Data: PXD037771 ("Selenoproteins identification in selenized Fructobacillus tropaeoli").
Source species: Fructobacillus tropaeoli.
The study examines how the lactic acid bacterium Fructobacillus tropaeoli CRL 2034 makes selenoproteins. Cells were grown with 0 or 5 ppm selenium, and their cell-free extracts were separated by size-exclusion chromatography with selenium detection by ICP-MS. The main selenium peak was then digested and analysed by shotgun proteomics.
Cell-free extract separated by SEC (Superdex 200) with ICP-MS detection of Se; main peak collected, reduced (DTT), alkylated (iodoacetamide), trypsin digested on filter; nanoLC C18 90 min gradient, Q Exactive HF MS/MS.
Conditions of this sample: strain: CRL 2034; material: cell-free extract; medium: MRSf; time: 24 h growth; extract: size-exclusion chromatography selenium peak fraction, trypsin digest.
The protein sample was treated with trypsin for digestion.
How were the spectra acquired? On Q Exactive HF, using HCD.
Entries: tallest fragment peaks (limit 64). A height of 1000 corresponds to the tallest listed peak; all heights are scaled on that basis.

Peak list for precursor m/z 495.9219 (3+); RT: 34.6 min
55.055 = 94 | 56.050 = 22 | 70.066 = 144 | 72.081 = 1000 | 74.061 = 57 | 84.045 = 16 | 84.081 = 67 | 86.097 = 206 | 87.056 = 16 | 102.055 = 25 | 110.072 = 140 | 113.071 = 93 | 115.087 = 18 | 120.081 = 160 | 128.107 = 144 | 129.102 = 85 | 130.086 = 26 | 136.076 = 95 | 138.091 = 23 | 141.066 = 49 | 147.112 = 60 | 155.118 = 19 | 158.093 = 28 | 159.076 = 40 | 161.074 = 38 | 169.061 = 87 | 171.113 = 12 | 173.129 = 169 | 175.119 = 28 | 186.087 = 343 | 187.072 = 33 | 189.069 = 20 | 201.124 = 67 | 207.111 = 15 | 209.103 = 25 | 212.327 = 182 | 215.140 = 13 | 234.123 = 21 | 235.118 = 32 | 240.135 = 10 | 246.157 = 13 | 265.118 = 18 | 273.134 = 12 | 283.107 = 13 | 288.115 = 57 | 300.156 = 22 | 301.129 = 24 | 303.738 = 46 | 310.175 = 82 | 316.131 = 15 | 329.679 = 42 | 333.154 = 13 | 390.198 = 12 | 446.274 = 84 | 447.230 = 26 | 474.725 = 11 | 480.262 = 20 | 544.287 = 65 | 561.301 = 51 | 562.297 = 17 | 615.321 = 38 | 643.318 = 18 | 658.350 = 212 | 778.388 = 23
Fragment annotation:
imm. V: 72.081
imm. L/I: 86.097
a2: 173.129
imm. P: 70.066
imm. H: 110.072
imm. Y: 136.076
internal GE-18: 169.061
y1-18: 129.102
y2: 310.175
imm. K-17: 84.081
b2: 201.124
y4: 544.287
y1: 147.112
y1^2+: 74.061
internal TG-18: 141.066
internal TG: 159.076
y5: 615.321
internal GE: 187.072
internal PH: 235.118
y1-17: 130.086
y3: 447.230
internal AH: 209.103
imm. E: 102.055
internal HY: 301.129
y6: 778.388
internal GEI: 300.156
y11^2+: 643.318
imm. E-18: 84.045
internal HY-28: 273.134
b3-18: 240.135
Peptide call: VTGEIAHYAPHYK - 99%
PTMs: none; Chemical formula: C69H100N18O19; Precursor error: +1.8 ppm; Intensity explained: 59%; Bonds covered: 7 of 12; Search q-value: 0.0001; Taxon: Fructobacillus tropaeoli; Precursor neutral mass: 1484.744 Da; Residues whose order the peaks leave open: V1-T2, G3-H7